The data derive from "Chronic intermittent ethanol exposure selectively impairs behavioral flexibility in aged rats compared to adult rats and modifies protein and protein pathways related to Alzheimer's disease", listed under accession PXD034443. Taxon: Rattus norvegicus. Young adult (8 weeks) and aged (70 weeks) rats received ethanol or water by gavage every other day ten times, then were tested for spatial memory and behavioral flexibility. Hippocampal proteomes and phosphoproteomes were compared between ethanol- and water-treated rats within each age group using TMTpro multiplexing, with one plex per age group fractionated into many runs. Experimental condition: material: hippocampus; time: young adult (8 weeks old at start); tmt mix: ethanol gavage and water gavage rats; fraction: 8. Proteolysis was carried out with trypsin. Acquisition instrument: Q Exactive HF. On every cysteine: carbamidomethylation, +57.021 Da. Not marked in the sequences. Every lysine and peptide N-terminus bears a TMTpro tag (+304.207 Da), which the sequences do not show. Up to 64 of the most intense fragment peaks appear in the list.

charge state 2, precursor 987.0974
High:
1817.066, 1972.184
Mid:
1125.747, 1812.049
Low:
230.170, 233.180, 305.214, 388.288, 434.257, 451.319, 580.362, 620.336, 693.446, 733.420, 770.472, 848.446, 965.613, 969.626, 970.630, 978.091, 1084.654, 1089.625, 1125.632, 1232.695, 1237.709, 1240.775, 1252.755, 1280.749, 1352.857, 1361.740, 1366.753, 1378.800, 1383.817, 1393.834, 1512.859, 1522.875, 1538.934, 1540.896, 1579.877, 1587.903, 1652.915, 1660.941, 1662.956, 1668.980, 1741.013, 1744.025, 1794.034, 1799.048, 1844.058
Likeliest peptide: EWLDKIEK
Certainty: 0.99
Modifications: only the fixed ones
Formula: C73[13C]21H152N14[15N]6O24
Calculated monoisotopic mass: 1972.1815 Da
Mass error: -0.6 ppm
Share of listed intensity explained: 26%
Protein: Spectrin beta chain (Sptbn1, A6JQC5)
Position in protein: 1328-1335
Protein's organism: Rattus norvegicus
Observed mass: 1972.180 Da
Stretches of unproven order: none
Assignments:
451.319,y1+
580.362,y2+
693.446,y3+
1125.747,y4+
1240.775,y5+
770.472,y7++
434.257,b1+
620.336,b2+
733.420,b3+
848.446,b4+
1280.749,b5+
1393.834,b6+
1522.875,b7+
1252.755,a5+
978.091,parent-H2O++
305.214,intact tag